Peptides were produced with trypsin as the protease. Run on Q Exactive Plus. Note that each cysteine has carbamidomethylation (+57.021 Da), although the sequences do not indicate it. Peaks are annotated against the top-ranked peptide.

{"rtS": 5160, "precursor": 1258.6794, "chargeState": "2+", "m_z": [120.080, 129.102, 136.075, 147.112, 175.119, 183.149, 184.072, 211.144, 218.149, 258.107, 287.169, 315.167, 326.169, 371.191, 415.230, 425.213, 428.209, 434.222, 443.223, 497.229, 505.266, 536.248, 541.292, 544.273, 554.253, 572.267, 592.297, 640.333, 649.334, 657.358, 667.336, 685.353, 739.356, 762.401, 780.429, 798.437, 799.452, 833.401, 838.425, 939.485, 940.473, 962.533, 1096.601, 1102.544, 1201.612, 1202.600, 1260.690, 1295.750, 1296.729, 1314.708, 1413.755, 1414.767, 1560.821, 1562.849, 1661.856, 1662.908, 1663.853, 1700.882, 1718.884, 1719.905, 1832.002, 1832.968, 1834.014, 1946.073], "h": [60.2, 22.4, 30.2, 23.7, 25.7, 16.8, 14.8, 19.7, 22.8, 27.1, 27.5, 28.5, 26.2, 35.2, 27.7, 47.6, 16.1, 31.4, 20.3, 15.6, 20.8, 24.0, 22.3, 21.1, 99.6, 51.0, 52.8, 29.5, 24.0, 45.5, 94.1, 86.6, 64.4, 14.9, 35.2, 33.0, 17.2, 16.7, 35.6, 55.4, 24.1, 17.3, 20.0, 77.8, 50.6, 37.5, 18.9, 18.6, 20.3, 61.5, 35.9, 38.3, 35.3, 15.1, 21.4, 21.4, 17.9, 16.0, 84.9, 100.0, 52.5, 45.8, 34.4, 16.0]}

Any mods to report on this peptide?
No, there is none to report.

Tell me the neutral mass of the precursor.
Applying (m/z − 1.00728) × 2 yields 2515.344 Da.

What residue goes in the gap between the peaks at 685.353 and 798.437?
A residue mass of 113.084, that of leucine or isoleucine (L/I), matches the observed gap of 113.084.

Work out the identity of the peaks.
y1 147.11, y2 218.15, y4 434.22, y5 505.27, y6 592.30, y7 739.36, y8 838.43, y9 939.49, y10 1102.54, y11 1201.61, y12 1314.71, y13 1413.76, y14 1560.82, y15 1661.86, y16 1718.88, y17 1832.00, b4 315.17, b6 443.22, b7 572.27, b8 685.35, b9 798.44, b15 1414.77, y1-H2O 129.10, y12-NH3++ 649.33, y16-H2O 1700.88, b3-H2O 184.07, b6-H2O 425.21, b7-H2O 554.25, b8-H2O 667.34, b9-H2O 780.43, a4 287.17, a6 415.23, a7 544.27, a8 657.36, int. GAE 258.11, int. LGAE 371.19, immonium F 120.08, immonium Y 136.08

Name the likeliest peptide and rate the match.
  GSGLGAEIIGTFVLVYTVFSATDAK - 0.90

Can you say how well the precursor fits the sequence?
Compared with the calculated m/z (1258.6678), the error amounts to +9.2 ppm.